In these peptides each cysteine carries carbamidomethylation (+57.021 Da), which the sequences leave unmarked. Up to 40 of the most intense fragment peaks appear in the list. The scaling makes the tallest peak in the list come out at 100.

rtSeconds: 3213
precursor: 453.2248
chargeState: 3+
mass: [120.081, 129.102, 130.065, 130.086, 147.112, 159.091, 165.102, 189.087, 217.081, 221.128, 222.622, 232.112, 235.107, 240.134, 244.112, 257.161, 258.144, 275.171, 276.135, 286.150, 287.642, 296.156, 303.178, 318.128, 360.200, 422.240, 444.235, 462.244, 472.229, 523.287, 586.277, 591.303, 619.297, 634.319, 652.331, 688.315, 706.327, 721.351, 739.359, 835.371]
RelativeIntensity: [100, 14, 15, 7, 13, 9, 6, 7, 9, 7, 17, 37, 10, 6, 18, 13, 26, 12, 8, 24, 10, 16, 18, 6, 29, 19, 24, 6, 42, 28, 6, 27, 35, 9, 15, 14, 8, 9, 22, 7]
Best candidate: REWFSETFQK
Assignment confidence: 0.99
Modified residues: none
Molecular formula: C63H88N16O18
Bonds covered: 8 of 9
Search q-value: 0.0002
Protein: Apolipoprotein C-I (APOC1, P02654)
Residues: 65-74
Organism: Homo sapiens
Precursor neutral mass: 1356.653 Da
Explained peaks: 120.081 -> imm. F, 129.102 -> y1-H2O, 130.086 -> y1-NH3, 147.112 -> y1, 159.091 -> imm. W, 189.087 -> internal SE-CO, 217.081 -> internal SE, 235.107 -> internal FS, 257.161 -> y2-H2O, 258.144 -> y2-NH3, 275.171 -> y2, 276.135 -> internal FQ, 286.150 -> b2, 318.128 -> internal SET, 422.240 -> y3, 444.235 -> a3, 472.229 -> b3, 523.287 -> y4, 591.303 -> a4, 619.297 -> b4, 634.319 -> y5-H2O, 652.331 -> y5, 688.315 -> b5-H2O, 706.327 -> b5, 721.351 -> y6-H2O, 739.359 -> y6, 835.371 -> b6

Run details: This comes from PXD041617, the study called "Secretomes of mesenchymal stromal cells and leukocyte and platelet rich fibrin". This sample is of Homo sapiens origin. Conditioned media (48 h supplement-free culture or L-PRF), 3 kDa ultrafiltration, BCA assay, 10 µg protein trypsin digested; 0.5 µg peptides on Ultimate 3000 nano-LC with Orbitrap Exploris 480, label-free quantitation. Sample details: material: L-PRF conditioned medium; extract: conditioned medium, 3 kDa ultrafiltration. The peptides come from proteins digested with trypsin. The fragments were produced by HCD.